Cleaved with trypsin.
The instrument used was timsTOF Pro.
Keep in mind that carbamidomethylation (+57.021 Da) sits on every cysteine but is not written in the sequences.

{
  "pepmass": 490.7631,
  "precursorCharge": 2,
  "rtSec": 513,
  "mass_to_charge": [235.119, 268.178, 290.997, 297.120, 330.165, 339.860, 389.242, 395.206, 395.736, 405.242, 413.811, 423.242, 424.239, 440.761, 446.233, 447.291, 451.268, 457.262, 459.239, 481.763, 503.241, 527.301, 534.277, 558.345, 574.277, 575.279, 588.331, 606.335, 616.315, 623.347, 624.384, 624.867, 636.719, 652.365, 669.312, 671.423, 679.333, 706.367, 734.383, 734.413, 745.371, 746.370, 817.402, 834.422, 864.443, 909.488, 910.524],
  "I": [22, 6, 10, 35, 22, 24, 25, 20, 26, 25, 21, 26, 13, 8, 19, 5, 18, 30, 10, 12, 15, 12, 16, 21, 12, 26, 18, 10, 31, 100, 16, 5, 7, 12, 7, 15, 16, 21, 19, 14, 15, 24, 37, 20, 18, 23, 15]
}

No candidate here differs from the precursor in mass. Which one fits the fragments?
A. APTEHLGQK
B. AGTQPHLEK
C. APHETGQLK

Result: B, AGTQPHLEK. The matched b and y ions number 2 for A, 4 for B and 2 for C.

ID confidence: highly likely
Peak labels:
ion	m/z
y3	389.242
y8-H2O^2	446.233
precursor-H2O^2	481.763
b6-H2O	574.277
y5-NH3	606.335
y5	623.347
y6-NH3	734.383
b8	834.422
y8	909.488